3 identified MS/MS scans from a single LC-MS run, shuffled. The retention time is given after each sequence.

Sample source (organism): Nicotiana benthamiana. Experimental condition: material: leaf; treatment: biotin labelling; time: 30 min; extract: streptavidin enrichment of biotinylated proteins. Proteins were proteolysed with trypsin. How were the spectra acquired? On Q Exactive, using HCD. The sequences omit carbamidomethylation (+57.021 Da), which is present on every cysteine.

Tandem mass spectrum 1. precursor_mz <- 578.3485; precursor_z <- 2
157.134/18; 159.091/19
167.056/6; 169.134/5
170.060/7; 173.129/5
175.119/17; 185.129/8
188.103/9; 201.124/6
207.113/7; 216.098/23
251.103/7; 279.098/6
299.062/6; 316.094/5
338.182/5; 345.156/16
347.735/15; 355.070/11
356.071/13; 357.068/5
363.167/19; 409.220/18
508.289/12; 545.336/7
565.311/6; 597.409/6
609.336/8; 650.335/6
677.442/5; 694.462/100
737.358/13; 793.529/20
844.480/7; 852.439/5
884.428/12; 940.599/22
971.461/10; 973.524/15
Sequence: NTFVPPVILR 0.99
Interpreted peaks:
y1: 175.119
a2: 188.103
b2: 216.098
b3-H2O: 345.156
y6²⁺: 347.735
b3: 363.167
y5: 597.409
y6-NH3: 677.442
y6: 694.462
y7: 793.529
y8: 940.599
Retention time: 36.9 min

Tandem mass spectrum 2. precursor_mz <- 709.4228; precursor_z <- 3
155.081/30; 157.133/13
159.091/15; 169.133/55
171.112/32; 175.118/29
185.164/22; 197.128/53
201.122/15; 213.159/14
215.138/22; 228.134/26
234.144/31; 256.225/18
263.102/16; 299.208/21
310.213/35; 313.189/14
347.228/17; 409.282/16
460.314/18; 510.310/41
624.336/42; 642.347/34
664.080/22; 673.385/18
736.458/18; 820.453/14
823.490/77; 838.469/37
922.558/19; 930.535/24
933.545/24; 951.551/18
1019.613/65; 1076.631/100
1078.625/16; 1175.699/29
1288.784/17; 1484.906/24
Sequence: GLGVDTVPVLVGPVSYLLLSK 0.99
Interpreted peaks:
internal GP: 155.081
internal VP-CO: 169.133
b2: 171.112
internal VL-CO: 185.164
internal VP: 197.128
internal TV: 201.122
internal VL: 213.159
b3: 228.134
y2: 234.144
internal PVL: 310.213
y3: 347.228
internal VPVL: 409.282
y4: 460.314
y9²⁺: 510.310
b7-H2O: 624.336
b7: 642.347
y6: 736.458
b9-H2O: 820.453
y7: 823.490
b9: 838.469
y8: 922.558
b10-H2O: 933.545
b10: 951.551
y9: 1019.613
y10: 1076.631
y11: 1175.699
y12: 1288.784
y14: 1484.906
Retention time: 59.8 min

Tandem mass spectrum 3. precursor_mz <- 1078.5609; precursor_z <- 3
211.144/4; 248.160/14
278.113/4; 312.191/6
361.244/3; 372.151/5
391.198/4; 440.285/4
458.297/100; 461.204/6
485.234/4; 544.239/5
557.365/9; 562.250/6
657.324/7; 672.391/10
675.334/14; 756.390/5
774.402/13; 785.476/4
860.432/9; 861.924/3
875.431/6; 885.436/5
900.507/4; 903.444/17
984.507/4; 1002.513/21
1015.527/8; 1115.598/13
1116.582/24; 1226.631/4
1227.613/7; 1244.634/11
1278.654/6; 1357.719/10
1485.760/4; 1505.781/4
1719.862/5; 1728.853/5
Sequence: PFSETLVEVLYNINEQLQTDDIDVPLTK 0.90
Interpreted peaks:
internal PL: 211.144
y2: 248.160
internal YN: 278.113
internal PLT: 312.191
y3: 361.244
internal NEQ: 372.151
internal LYN: 391.198
y4-H2O: 440.285
y4: 458.297
b4: 461.204
internal INEQ: 485.234
b5-H2O: 544.239
y5: 557.365
b5: 562.250
b6-H2O: 657.324
y6: 672.391
b6: 675.334
b7-H2O: 756.390
b7: 774.402
y7: 785.476
b8-H2O: 885.436
y8: 900.507
b8: 903.444
b9-H2O: 984.507
b9: 1002.513
y9: 1015.527
b10: 1115.598
y10: 1116.582
y11-H2O: 1226.631
y11-NH3: 1227.613
y11: 1244.634
b11: 1278.654
y12: 1357.719
b13: 1505.781
y15: 1728.853
Retention time: 64.2 min